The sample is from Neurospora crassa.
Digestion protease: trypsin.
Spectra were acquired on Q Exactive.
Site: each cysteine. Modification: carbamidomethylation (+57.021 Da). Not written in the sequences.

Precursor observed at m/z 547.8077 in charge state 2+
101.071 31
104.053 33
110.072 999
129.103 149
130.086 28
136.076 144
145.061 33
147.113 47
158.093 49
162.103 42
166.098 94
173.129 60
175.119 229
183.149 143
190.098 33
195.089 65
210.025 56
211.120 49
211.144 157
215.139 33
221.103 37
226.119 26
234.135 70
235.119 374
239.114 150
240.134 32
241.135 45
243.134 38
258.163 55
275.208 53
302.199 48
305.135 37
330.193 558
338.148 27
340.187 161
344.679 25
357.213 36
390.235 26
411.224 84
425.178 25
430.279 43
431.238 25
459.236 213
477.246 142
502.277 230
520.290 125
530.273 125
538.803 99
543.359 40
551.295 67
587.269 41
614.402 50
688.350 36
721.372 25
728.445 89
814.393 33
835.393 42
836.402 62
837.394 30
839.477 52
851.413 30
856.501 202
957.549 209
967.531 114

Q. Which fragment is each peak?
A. y1 at 175.12, y4 at 430.28, y5 at 543.36, y6 at 614.40, y7 at 728.45, y8 at 856.50, y9 at 957.55, b2 at 239.11, y1-NH3 at 158.09, y8-NH3 at 839.48, b2-H2O at 221.10, a2 at 211.12, prec-H2O++ at 538.80, imm(Q) at 101.07, imm(H) at 110.07

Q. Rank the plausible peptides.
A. HTQNALALAR
P(correct): 99%

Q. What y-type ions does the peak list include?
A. y1, y4, y5, y6, y7, y8 and y9.

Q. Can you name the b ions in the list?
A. b2.

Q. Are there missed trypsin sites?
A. It has none.

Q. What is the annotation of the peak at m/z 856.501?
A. Peak m/z 856.501 -> y8: the last 8 residues (QNALALAR), charge 1+.